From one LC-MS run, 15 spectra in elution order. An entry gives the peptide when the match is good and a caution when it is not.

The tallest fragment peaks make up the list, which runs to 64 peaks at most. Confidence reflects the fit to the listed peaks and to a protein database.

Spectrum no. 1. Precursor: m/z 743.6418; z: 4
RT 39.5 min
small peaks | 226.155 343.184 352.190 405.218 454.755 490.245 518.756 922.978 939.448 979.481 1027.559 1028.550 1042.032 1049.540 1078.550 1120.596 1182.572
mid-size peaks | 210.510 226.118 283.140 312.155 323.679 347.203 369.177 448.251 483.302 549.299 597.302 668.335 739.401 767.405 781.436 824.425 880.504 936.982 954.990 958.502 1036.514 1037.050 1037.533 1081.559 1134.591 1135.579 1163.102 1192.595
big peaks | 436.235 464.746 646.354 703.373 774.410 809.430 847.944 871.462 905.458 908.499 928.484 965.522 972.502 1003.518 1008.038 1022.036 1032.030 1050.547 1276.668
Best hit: NRVIYYVGPVDPVRDEAVGPAGPTTATR via the M+1 peak [near certain, 99%]
Molecular formula: C131H208N38O41; Cleavages seen: 17 of 27; Precursor neutral mass: 2970.538 Da (M+1 peak)
Fragment annotation: y3 (347.203), y4 (448.251), y5 (549.299), y6 (646.354), y6++ (323.679), y7 (703.373), y7++ (352.190), y8 (774.410), y9 (871.462), y9++ (436.235), y10 (928.484), y10++ (464.746), y11 (1027.559), y17++ (847.944), y18++ (905.458), y19++ (954.990), y20++ (1003.518), y21++ (1032.030), y22++ (1081.559), b4 (483.302), b6 (809.430), b6++ (405.218), b7 (908.499), b7++ (454.755), b8 (965.522), b11 (1276.668), b16++ (936.982), b17++ (972.502), b18++ (1022.036), b19++ (1050.547), b21++ (1134.591), b22++ (1163.102), y7-H2O++ (343.184), b19-NH3++ (1042.032), a6 (781.436), a7 (880.504), int(GPA) (226.118), int(GPAG) (283.140), int(PVD) (312.155), int(GPVD) (369.177), int(PVRDE) (597.302), int(PVRDEA) (668.335)

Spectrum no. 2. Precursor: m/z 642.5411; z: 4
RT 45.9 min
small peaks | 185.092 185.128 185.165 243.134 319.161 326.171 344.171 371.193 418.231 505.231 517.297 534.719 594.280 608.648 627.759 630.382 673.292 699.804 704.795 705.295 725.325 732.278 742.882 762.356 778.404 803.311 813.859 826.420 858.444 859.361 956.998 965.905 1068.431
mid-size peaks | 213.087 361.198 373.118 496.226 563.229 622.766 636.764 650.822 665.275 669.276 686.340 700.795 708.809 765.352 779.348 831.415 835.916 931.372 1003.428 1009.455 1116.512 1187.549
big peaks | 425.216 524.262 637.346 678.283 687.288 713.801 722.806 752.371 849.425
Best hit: ATC[Carbamidomethyl]DHFAQHGFTAIC[Carbamidomethyl]PDLYWR via the M+1 peak [near certain, 99%]
Molecular formula: C115H160N32O32S2; Cleavages seen: 14 of 20; Precursor neutral mass: 2566.135 Da (M+1 peak)
Fragment annotation: y2 (361.198), y3 (524.262), y4 (637.346), y5 (752.371), y6 (849.425), y6++ (425.216), y7 (1009.455), y7++ (505.231), b6 (732.278), b7 (803.311), b8 (931.372), b9 (1068.431), b9++ (534.719), b10++ (563.229), b11++ (636.764), b12++ (687.288), b13++ (722.806), b14++ (779.348), b15++ (859.361), y2-NH3 (344.171), y6-H2O (831.415), y7-H2O++ (496.226), b11-H2O++ (627.759), b12-H2O++ (678.283), b13-H2O++ (713.801), int(PD-CO) (185.092), int(AI) (185.128), int(PD) (213.087), int(PDL) (326.171), int(C[Carbamidomethyl]PD) (373.118)

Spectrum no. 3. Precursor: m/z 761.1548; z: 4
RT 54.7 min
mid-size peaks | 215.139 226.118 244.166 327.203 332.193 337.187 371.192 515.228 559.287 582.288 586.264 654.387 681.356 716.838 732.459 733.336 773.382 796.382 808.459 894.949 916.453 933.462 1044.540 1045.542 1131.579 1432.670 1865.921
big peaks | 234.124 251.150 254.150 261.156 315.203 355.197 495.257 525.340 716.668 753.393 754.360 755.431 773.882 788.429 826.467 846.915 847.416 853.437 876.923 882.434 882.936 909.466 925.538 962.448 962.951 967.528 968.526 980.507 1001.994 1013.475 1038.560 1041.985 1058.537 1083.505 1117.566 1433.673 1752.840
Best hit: IHPWYGVFSPVRGEYVDLVATEPLPAK via the M+1 peak [very likely, 90%]
Molecular formula: C145H214N34O38; Cleavages seen: 11 of 26; Precursor neutral mass: 3040.590 Da (M+1 peak)
Fragment annotation: y3 (315.203), y5 (525.340), y6 (654.387), y7 (755.431), y8 (826.467), y9 (925.538), b2 (251.150), b6 (754.360), b7 (853.437), b15++ (894.949), b17++ (1001.994), b18++ (1058.537), b24+++ (909.466), y8-H2O (808.459), y18-H2O++ (968.526)

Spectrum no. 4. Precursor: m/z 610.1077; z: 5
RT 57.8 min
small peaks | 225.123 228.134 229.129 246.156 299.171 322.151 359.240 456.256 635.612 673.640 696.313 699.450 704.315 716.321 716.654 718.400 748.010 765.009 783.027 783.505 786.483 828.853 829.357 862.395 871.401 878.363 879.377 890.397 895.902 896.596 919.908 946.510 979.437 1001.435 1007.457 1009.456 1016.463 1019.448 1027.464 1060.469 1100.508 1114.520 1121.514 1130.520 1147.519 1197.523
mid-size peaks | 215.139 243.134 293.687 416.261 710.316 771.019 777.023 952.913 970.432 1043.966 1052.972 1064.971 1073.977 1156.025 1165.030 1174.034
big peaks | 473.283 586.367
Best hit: EIFTDFHELHGDRTFADDLSIIGGLAR via the M+1 peak [very likely, 90%]
Molecular formula: C136H205N37O43; Cleavages seen: 12 of 26; Precursor neutral mass: 3045.502 Da (M+1 peak)
Fragment annotation: y2 (246.156), y3 (359.240), y4 (416.261), y5 (473.283), y6 (586.367), y6++ (293.687), y7 (699.450), y8 (786.483), b2 (243.134), b7 (890.397), b8 (1019.448), b17++ (1016.463), b18++ (1073.977), b18+++ (716.321), b19++ (1130.520), b20++ (1174.034), b20+++ (783.027), y2-NH3 (229.129), y5-NH3 (456.256), b2-H2O (225.123), b8-H2O (1001.435), b9-H2O (1114.520), b17-H2O++ (1007.457), b18-H2O++ (1064.971), b19-H2O++ (1121.514), b20-H2O++ (1165.030), a2 (215.139), int(IGG) (228.134), int(GGLA) (299.171), b18+++ isotope (716.654)

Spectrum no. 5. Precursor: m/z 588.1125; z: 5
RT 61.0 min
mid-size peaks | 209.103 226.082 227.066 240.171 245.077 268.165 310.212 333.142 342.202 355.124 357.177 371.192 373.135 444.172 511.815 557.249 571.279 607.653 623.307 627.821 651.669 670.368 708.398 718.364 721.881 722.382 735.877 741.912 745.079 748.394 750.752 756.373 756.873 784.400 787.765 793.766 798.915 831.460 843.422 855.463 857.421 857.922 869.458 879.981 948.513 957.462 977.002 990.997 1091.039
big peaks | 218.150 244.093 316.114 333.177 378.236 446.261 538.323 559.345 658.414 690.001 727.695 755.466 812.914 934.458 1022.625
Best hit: AEDQLEQLIHYIHDAHPGIPVILDAK via the M+1 peak [near certain, 99%]
Molecular formula: C133H207N35O40; Cleavages seen: 16 of 25; Precursor neutral mass: 2935.526 Da (M+1 peak)
Fragment annotation: y2 (218.150), y3 (333.177), y4 (446.261), y5 (559.345), y6 (658.414), y7 (755.466), y7++ (378.236), y10 (1022.625), y10++ (511.815), y14++ (741.912), y16++ (879.981), y17++ (948.513), y18+++ (670.368), y20+++ (750.752), y21+++ (793.766), y22+++ (831.460), b3 (316.114), b4 (444.172), b16++ (957.462), b18+++ (690.001), b19++ (1091.039), b19+++ (727.695), b12-H2O++ (718.364), int(AH) (209.103), int(ED-H2O) (227.066), int(DQ) (244.093), int(ED) (245.077), int(PGI) (268.165), int(IPV) (310.212), int(ILD) (342.202), int(EDQ-H2O) (355.124), int(DQL) (357.177), int(QLE) (371.192), int(EDQ) (373.135), int(PVILD) (538.323)

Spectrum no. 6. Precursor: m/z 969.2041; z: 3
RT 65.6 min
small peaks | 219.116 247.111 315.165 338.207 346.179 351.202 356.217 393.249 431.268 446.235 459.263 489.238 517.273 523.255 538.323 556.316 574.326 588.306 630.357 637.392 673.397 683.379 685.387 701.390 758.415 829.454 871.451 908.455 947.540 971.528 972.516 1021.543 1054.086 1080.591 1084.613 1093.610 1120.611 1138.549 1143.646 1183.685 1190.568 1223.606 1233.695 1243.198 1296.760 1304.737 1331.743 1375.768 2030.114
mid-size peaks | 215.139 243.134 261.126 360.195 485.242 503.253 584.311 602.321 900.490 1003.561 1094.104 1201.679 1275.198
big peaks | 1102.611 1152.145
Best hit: EIIM[Oxidation]VVPTPGGVRNELVLAAAQIAGVDR via the M+1 peak [near certain, 99%]
Molecular formula: C127H218N36O39S; Cleavages seen: 18 of 27; Precursor neutral mass: 2904.590 Da (M+1 peak)
Fragment annotation: y4 (446.235), y5 (517.273), y6 (630.357), y7 (758.415), y8 (829.454), y9 (900.490), y10 (971.528), y11 (1084.613), y12 (1183.685), y13 (1296.760), y20++ (1003.561), y21++ (1054.086), y22++ (1102.611), y23++ (1152.145), y24++ (1201.679), y25++ (1275.198), y26++ (1331.743), b2 (243.134), b3 (356.217), b4 (503.253), b5 (602.321), b6 (701.390), b13++ (683.379), y22-H2O++ (1093.610), y22-NH3++ (1094.104), y25-CH4SO++ (1243.198), b3-H2O (338.207), b4-H2O (485.242), b5-CH4SO (538.323), b5-H2O (584.311), b6-CH4SO (637.392), a2 (215.139), a5 (574.326), a6 (673.397), parent-CH4SO+++ (947.540), int(M[Oxidation]V-CO) (219.116), int(M[Oxidation]V) (247.111), int(IM[Oxidation]) (261.126), int(M[Oxidation]VV) (346.179), int(IM[Oxidation]V) (360.195), int(IM[Oxidation]VV) (459.263)

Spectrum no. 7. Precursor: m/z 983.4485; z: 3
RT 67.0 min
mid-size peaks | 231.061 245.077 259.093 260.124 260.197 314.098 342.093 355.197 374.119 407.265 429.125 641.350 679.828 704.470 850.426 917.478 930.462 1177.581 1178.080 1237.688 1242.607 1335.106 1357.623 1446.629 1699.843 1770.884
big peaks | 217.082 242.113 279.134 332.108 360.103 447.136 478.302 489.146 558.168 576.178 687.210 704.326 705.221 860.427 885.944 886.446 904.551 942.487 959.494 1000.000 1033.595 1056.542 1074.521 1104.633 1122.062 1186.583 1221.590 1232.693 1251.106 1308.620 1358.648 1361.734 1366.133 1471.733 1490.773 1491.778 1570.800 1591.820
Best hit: SEDDEEMLDLAEVLHFDVRPAEQPY via the M+1 peak [near certain, 99%]
Molecular formula: C128H191N31O47S; Cleavages seen: 19 of 24; Precursor neutral mass: 2947.324 Da (M+1 peak)
Fragment annotation: y2 (279.134), y6 (704.326), y7 (860.427), y8 (959.494), y9 (1074.521), y10 (1221.590), y11 (1358.648), y11++ (679.828), y12 (1471.733), y13 (1570.800), y14 (1699.843), y14++ (850.426), y15 (1770.884), y15++ (885.944), y16++ (942.487), y17++ (1000.000), y18++ (1056.542), y19++ (1122.062), y20++ (1186.583), y21++ (1251.106), y22++ (1308.620), y23++ (1366.133), b2 (217.082), b3 (332.108), b4 (447.136), b5 (576.178), b6 (705.221), b23++ (1335.106), y20-H2O++ (1177.581), y20-NH3++ (1178.080), y23-NH3++ (1357.623), b3-H2O (314.098), b4-H2O (429.125), b5-H2O (558.168), b6-H2O (687.210), int(DD) (231.061), int(ED) (245.077), int(EE) (259.093), int(EDD-H2O) (342.093), int(EDD) (360.103), int(DEE) (374.119), int(EDDE) (489.146), y15++ isotope (886.446)

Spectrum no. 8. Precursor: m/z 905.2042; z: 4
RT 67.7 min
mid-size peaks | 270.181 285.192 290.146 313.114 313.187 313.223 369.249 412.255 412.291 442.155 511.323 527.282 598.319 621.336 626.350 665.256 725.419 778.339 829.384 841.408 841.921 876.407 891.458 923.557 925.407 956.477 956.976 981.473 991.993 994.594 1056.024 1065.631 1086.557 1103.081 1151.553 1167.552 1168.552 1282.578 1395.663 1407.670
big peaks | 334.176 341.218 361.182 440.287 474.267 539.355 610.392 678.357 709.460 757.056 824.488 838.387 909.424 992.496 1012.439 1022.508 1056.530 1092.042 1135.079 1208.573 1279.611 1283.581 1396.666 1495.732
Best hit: AGIVVVAVDVAAAGADATVQTDNTQAGELAC[Carbamidomethyl]GFIADR via the M+1 peak [near certain, 98%]
Molecular formula: C153H250N44O55S; Cleavages seen: 21 of 36; Precursor neutral mass: 3616.788 Da (M+1 peak)
Fragment annotation: y2 (290.146), y3 (361.182), y4 (474.267), y5 (621.336), y6 (678.357), y7 (838.387), y8 (909.424), y9 (1022.508), y10 (1151.553), y11 (1208.573), y12 (1279.611), y13 (1407.670), b4 (341.218), b5 (440.287), b6 (539.355), b7 (610.392), b8 (709.460), b9 (824.488), b10 (923.557), b11 (994.594), b12 (1065.631), a4 (313.223), a5 (412.291), int(GIV) (270.181), int(VAAA) (313.187), int(GIVV) (369.249)

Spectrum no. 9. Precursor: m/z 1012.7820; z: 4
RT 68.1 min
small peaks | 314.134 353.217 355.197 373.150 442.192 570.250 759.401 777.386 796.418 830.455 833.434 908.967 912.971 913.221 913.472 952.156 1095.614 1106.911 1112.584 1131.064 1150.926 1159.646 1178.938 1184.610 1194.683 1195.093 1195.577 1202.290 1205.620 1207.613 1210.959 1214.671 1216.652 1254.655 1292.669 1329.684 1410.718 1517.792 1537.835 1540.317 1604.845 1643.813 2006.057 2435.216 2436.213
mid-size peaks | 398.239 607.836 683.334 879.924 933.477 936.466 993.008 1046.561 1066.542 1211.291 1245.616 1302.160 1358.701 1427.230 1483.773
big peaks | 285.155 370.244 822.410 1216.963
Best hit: AVNIPTDQQILHILTQEFIIDGQEDVREPIGMSGIR via the M+2 peak [near certain, 98%]
Molecular formula: C177H289N49O57S; Cleavages seen: 23 of 35; Precursor neutral mass: 4047.099 Da (M+2 peak)
Fragment annotation: y8 (830.455), y11 (1214.671), y11++ (607.836), y12 (1329.684), y15 (1643.813), y15++ (822.410), y16++ (879.924), y17++ (936.466), y18++ (993.008), y19++ (1066.542), y20++ (1131.064), y21++ (1195.093), y22++ (1245.616), y23++ (1302.160), y24++ (1358.701), y25++ (1427.230), y26++ (1483.773), y27++ (1540.317), y29+++ (1112.584), y30+++ (1150.926), y31+++ (1184.610), y32+++ (1216.963), y33+++ (1254.655), y34+++ (1292.669), b3 (285.155), b4 (398.239), b32+++ (1205.620), a4 (370.244), int(PTD) (314.134), int(PTDQ) (442.192), int(PTDQQ) (570.250), int(PTDQQI) (683.334)

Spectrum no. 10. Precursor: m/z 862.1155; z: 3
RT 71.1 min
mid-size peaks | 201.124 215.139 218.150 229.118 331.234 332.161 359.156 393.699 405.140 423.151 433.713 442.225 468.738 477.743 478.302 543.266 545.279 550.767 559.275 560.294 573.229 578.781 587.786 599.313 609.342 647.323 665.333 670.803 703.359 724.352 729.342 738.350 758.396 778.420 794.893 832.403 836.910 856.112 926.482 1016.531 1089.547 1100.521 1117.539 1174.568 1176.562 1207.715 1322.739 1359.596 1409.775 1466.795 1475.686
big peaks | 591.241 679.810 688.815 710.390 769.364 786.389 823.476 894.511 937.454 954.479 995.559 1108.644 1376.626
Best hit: QQRFPEPAYGSDVITALTMFLAK via the M+1 peak [near certain, 99%]
Molecular formula: C118H183N29O34S; Cleavages seen: 17 of 22; Precursor neutral mass: 2583.325 Da (M+1 peak)
Fragment annotation: y2 (218.150), y3 (331.234), y4 (478.302), y5 (609.342), y6 (710.390), y7 (823.476), y8 (894.511), y9 (995.559), y10 (1108.644), y11 (1207.715), y12 (1322.739), y13 (1409.775), y14 (1466.795), b4 (560.294), b6 (786.389), b6++ (393.699), b7++ (442.225), b8 (954.479), b8++ (477.743), b9 (1117.539), b9++ (559.275), b10 (1174.568), b10++ (587.786), b12 (1376.626), b12++ (688.815), b13 (1475.686), b13++ (738.350), b14++ (794.893), y2-NH3 (201.124), b4-NH3 (543.266), b6-NH3 (769.364), b7-NH3++ (433.713), b8-NH3 (937.454), b8-H2O++ (468.738), b9-NH3 (1100.521), b9-NH3++ (550.767), b10-H2O++ (578.781), b12-NH3 (1359.596), b12-H2O++ (679.810), b13-H2O++ (729.342), a6 (758.396), a8 (926.482), a9 (1089.547), parent-NH3+++ (856.112), int(IT) (215.139), int(PAY) (332.161), int(GSDV) (359.156), int(YGSD) (423.151), int(PAYGSD) (591.241)

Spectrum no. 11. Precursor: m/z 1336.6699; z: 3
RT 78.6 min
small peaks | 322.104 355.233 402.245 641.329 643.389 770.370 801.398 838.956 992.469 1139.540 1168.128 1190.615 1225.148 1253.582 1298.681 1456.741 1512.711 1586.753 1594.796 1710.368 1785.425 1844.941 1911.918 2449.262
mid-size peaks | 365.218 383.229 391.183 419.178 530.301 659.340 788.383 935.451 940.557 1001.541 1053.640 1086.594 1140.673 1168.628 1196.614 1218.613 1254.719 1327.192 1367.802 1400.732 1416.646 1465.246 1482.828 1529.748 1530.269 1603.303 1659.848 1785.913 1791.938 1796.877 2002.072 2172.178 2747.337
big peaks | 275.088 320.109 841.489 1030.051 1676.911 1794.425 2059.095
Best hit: GMMVPATLFEEFGFNYIGPIDGHDLNSLVPTLQNIR via the M+2 peak [near certain, 99%]
Molecular formula: C182H277N45O53S2; Cleavages seen: 26 of 35; Precursor neutral mass: 4006.988 Da (M+2 peak)
Fragment annotation: y3 (402.245), y4 (530.301), y5 (643.389), y7 (841.489), y8 (940.557), y9 (1053.640), y10 (1140.673), y11 (1254.719), y12 (1367.802), y13 (1482.828), y15 (1676.911), y15++ (838.956), y16 (1791.938), y18 (2002.072), y18++ (1001.541), y19 (2059.095), y19++ (1030.051), y20 (2172.178), y20++ (1086.594), y21++ (1168.128), y22++ (1225.148), y23++ (1298.681), y24++ (1327.192), y25++ (1400.732), y26++ (1465.246), y28++ (1603.303), y29++ (1659.848), y30++ (1710.368), y32++ (1794.425), b3 (320.109), b4 (419.178), b8 (801.398), y26-NH3++ (1456.741), y28-NH3++ (1594.796), y32-NH3++ (1785.913), b23-H2O++ (1253.582), a4 (391.183), int(PATL) (383.229), int(PATLFE) (659.340), y21++ isotope (1168.628)

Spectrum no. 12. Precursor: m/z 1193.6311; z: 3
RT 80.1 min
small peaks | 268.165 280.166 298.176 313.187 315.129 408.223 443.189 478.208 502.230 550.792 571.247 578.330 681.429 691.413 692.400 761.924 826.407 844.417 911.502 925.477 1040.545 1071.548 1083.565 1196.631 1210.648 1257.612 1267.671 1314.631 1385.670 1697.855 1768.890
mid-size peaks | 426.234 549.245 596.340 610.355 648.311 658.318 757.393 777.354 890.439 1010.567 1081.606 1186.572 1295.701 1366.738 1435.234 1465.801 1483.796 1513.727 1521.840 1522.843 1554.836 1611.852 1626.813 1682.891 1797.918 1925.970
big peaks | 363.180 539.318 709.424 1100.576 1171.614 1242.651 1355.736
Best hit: AVPVTQLPGFAEGVVSVQDAGAQLAAPLLEVADGMR via the M+2 peak [near certain, 99%]
Molecular formula: C158H258N42O50S; Cleavages seen: 25 of 35; Precursor neutral mass: 3577.871 Da (M+2 peak)
Fragment annotation: y3 (363.180), y4 (478.208), y5 (549.245), y6 (648.311), y7 (777.354), y8 (890.439), y10 (1100.576), y10++ (550.792), y11 (1171.614), y12 (1242.651), y13 (1355.736), y14 (1483.796), y15 (1554.836), y16 (1611.852), y17 (1682.891), y18 (1797.918), y19 (1925.970), b3 (268.165), b6 (596.340), b7 (709.424), b10 (1010.567), b11 (1081.606), b12 (1210.648), b13 (1267.671), b14 (1366.738), b15 (1465.801), b6-H2O (578.330), b7-H2O (691.413), b7-NH3 (692.400), a7 (681.429), int(PVT-H2O) (280.166), int(PVT) (298.176), int(AQL) (313.187), int(QDA) (315.129), int(PVTQ) (426.234), int(PGFAE) (502.230), int(PVTQL) (539.318)

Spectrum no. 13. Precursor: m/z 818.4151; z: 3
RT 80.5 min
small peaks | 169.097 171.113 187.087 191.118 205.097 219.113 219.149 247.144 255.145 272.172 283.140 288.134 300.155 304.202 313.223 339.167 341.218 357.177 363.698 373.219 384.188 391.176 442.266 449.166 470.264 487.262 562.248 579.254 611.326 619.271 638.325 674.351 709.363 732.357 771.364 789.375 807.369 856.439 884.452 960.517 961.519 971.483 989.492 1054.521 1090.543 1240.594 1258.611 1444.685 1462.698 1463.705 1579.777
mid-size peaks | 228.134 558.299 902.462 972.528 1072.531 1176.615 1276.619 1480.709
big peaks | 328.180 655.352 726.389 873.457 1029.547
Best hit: GLGLEGFDISTWFGVFAPANTPR via the M+1 peak [near certain, 99%]
Molecular formula: C115H166N28O32; Cleavages seen: 19 of 22; Precursor neutral mass: 2452.223 Da (M+1 peak)
Fragment annotation: y2 (272.172), y3 (373.219), y4 (487.262), y5 (558.299), y6 (655.352), y6++ (328.180), y7 (726.389), y7++ (363.698), y8 (873.457), y9 (972.528), y10 (1029.547), y11 (1176.615), b2 (171.113), b3 (228.134), b4 (341.218), b5 (470.264), b7 (674.351), b8 (789.375), b9 (902.462), b10 (989.492), b11 (1090.543), b12 (1276.619), b14 (1480.709), b15 (1579.777), y2-NH3 (255.145), y6-NH3 (638.325), y7-NH3 (709.363), y8-NH3 (856.439), b8-H2O (771.364), b9-H2O (884.452), b10-H2O (971.483), b11-H2O (1072.531), b12-H2O (1258.611), b14-H2O (1462.698), a4 (313.223), a5 (442.266), int(AP) (169.097), int(FA-CO) (191.118), int(GF) (205.097), int(FA) (219.113), int(VF-CO) (219.149), int(VF) (247.144), int(PAN) (283.140), int(TW) (288.134), int(GLE) (300.155), int(GLEG) (357.177), int(PANT) (384.188), int(WFG) (391.176), int(EGFD) (449.166), b14-H2O isotope (1463.705)

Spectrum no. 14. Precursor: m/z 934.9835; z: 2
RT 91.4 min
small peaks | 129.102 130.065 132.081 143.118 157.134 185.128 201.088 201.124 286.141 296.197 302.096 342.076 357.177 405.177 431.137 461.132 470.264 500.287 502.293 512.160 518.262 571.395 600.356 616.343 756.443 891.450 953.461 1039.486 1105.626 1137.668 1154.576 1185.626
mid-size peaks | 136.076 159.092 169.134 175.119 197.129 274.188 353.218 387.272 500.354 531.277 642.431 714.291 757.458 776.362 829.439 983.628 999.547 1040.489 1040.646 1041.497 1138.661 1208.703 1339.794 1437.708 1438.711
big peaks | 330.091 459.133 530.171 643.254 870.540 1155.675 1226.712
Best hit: C[Pyro-carbamidomethyl]WEALADGLLDAALLVR [likely, 75%]
Precursor neutral mass: 1867.952 Da
Fragment annotation: y1 (175.119), y2 (274.188), y3 (387.272), y4 (500.354), y5 (571.395), y6 (642.431), y7 (757.458), y8 (870.540), y9 (983.628), y10 (1040.646), y11 (1155.675), y12 (1226.712), y13 (1339.794), b2 (330.091), b3 (459.133), b4 (530.171), b5 (643.254), b6 (714.291), y11-H2O (1137.668), y12-H2O (1208.703), b4-H2O (512.160), a2 (302.096), a3 (431.137), int(AL-CO) (157.134), int(AL) (185.128), int(EA) (201.088), int(DGL) (286.141), int(LADG) (357.177), imm(W) (159.092)

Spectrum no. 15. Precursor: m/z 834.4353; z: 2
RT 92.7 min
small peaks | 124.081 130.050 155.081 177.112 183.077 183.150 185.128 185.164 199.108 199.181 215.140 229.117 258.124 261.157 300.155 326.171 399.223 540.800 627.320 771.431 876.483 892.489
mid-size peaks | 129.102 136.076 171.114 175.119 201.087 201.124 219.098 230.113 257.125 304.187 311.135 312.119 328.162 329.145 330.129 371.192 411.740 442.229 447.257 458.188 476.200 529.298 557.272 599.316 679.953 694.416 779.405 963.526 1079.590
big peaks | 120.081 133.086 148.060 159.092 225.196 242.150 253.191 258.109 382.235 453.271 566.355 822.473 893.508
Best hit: [Delta:H(2)C(2)]-ILEAIQQAWIQEAE [very likely, 90%]
Cleavages seen: 11 of 13; Precursor neutral mass: 1666.856 Da
Fragment annotation: y1 (148.060), y2 (219.098), y4 (476.200), b2 (253.191), b3 (382.235), b4 (453.271), b5 (566.355), b6 (694.416), b7 (822.473), b8 (893.508), b9 (1079.590), y1-H2O (130.050), y2-H2O (201.087), y3-H2O (330.129), y4-H2O (458.188), b8-NH3 (876.483), a2 (225.196), int(AI) (185.128), int(QE-CO) (230.113), int(IQ) (242.150), int(QQ) (257.125), int(QE) (258.109), int(AW) (258.124), int(QEA-H2O) (311.135), int(QQA) (328.162), int(QEA) (329.145), int(IQE) (371.192), int(EAIQ) (442.229), int(WIQE) (557.272), imm(W) (159.092)

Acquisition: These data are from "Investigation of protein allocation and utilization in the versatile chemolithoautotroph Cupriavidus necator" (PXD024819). Sample from Cupriavidus necator H16. The sample was digested using trypsin. Acquired on Q Exactive HF with HCD.